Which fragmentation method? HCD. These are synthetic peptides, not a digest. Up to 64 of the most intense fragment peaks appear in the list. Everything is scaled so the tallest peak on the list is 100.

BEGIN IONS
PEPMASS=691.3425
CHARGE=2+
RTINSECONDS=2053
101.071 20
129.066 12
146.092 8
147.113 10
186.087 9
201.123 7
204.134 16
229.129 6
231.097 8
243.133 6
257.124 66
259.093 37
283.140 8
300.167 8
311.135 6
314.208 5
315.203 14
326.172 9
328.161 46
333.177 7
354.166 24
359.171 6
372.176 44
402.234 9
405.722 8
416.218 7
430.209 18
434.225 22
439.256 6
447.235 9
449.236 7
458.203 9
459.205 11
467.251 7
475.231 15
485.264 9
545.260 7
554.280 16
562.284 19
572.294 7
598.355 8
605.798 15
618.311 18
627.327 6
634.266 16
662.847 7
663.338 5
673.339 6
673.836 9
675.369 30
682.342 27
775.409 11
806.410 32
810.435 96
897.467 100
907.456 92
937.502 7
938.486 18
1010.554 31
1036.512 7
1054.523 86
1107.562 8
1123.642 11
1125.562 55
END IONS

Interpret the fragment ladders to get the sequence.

Precursor m/z 691.3425, charge 2+, neutral mass 1380.670 Da.

y ladder, read from the C-terminal end, beginning with water plus a proton (19.018):
y1 147.113: +128.095 = K
y2 204.134: +57.021 = G
y3 333.177: +129.043 = E
y4 434.225: +101.048 = T
y5 562.284: +128.059 = Q
y6 675.369: +113.085 = L/I
y7 806.410: +131.041 = M
y8 907.456: +101.046 = T
y9 1054.523: +147.067 = F
y10 1125.562: +71.039 = A
The last y ion falls 256.12 short of MH+, which corresponds to tentatively Q + Q

Starting from a proton (1.007), the b series reads from the N-terminus:
b? 129.066: +128.059 = a gap that may be Q, or A + G (this step gives no order)
b? 257.124: +128.058 = Q
b? 328.161: +71.037 = A
b? 475.231: +147.070 = F

Partial sequence: <128.059>QAFTMLQTEGK. L stands for leucine or isoleucine, which have the same mass.

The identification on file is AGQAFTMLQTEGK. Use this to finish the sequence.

128.059: AG, 128.059 by calculation
Total: 1380.671 Da calculated, 1380.670 Da from the precursor.

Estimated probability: 99%
Explained peaks: y1 = 147.11; y2 = 204.13; y3 = 333.18; y4 = 434.23; y5 = 562.28; y6 = 675.37; y7 = 806.41; y8 = 907.46; y9 = 1054.52; y10 = 1125.56; b2 = 129.07; b3 = 257.12; b4 = 328.16; b5 = 475.23; y4-H2O = 416.22; y5-NH3 = 545.26; y9-H2O = 1036.51; y10-H2O++ = 554.28; y11-H2O++ = 618.31; b4-NH3 = 311.14; b5-NH3 = 458.20; a2 = 101.07; a3 = 229.13; a4 = 300.17; a5 = 447.24; parent-H2O++ = 682.34; int(GQ) = 186.09; int(TE) = 231.10